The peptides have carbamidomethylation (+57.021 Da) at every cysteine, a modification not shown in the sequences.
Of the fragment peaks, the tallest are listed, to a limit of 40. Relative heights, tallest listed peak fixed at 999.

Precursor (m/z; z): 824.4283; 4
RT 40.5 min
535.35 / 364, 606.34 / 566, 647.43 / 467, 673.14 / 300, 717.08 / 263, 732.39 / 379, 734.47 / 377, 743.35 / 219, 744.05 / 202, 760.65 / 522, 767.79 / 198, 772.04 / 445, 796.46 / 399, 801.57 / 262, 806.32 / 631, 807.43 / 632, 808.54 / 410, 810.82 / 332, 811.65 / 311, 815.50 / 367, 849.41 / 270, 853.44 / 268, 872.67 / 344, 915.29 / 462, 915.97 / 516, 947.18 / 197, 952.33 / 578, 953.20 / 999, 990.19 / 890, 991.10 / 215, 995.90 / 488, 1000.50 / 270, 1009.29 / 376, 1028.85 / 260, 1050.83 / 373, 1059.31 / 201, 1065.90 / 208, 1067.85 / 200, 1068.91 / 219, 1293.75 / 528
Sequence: NPVQLGEKSLVILCSHSGNTPETVKAAAFAR (almost certain, 99%)
Theoretical neutral mass: 3293.7190 Da | Share of listed intensity explained: 41% | Protein match: Fructosamine deglycase FrlB (frlB, O32157) | Taxon: Bacillus subtilis | Residues the ladder does not order: N1-P2, Q4-L5, G6-E7, K8-L10, L13-C14, S15-H16, G18-T20, P21-V24, A27-R31
Fragment assignments: 606.34 = y6; 760.65 = y15++; 995.90 = y28+++; 915.29 = y26+++; 734.47 = y7; 1009.29 = y19++; 815.50 = y8-H2O; 535.35 = y5; 872.67 = y17++; 810.82 = y23+++ or b15-H2O++; 673.14 = y19+++; 849.41 = b8-NH3; 853.44 = y24+++; 717.08 = y14++; 1028.85 = y29+++; 1065.90 = y20++; 744.05 = y21+++; 1059.31 = b20-H2O++; 1067.85 = b20++

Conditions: Species sampled: Bacillus subtilis subsp. subtilis str. 168. The sample: strain: 168 trp+; material: cells (intracellular proteins); extract: Arg-C digest; method: LTQ Orbitrap Elite, CID. Fragmentation method: CID. Fragments were measured at unit resolution, so match them within 0.5 m/z.